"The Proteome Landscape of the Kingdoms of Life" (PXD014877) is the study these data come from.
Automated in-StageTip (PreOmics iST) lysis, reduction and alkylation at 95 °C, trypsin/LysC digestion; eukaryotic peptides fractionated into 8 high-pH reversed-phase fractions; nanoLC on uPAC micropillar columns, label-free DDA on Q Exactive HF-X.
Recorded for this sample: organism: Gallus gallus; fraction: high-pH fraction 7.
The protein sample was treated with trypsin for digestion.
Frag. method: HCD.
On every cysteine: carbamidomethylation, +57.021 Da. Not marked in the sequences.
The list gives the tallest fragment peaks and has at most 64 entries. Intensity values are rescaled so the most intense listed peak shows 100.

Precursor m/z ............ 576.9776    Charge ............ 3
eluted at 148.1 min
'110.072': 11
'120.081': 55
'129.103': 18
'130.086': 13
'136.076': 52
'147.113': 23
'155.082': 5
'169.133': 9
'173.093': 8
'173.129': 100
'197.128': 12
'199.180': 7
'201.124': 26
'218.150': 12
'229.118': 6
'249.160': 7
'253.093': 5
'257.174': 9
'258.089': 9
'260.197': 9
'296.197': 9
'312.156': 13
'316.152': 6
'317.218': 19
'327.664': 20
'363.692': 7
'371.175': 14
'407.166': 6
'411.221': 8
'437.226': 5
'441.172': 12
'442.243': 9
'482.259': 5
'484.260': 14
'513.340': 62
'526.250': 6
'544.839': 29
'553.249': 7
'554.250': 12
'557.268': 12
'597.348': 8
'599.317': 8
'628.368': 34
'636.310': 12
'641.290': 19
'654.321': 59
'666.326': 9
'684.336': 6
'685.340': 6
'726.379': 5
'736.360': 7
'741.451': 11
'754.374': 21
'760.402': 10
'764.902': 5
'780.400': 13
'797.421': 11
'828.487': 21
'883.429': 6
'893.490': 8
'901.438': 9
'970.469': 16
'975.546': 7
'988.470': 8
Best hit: SLTSHDLFSIDPVVAK
Certainty: near certain, 99%
Other contenders: none in contention
Explained intensity: 60% | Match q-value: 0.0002 | From protein: E3 ubiquitin-protein ligase (TRIP12, A0A8V0ZV74) | Position in protein: 1805-1820 | Taxon: Gallus gallus | Observed mass: 1727.911 Da | Cleavage: one end was not made by the enzyme | Residues whose order the peaks leave open: S1-L2, T3-D6, P12-V13
Fragment ions: 110.072 [immonium H], 120.081 [immonium F], 129.103 [y1-H2O], 130.086 [y1-NH3], 147.113 [y1], 169.133 [internal PV-CO], 173.129 [a2], 197.128 [internal PV], 201.124 [b2], 218.150 [y2], 229.118 [internal DL], 253.093 [internal HD], 257.174 [y5++], 296.197 [internal PVV], 312.156 [internal DPV], 316.152 [internal SID], 317.218 [y3], 411.221 [internal DPVV], 441.172 [internal TSHD], 513.340 [y5], 628.368 [y6], 641.290 [b6], 726.379 [a7], 736.360 [b7-H2O], 741.451 [y7], 754.374 [b7], 764.902 [y14++], 828.487 [y8], 883.429 [b8-H2O], 901.438 [b8], 970.469 [b9-H2O], 975.546 [y9], 988.470 [b9]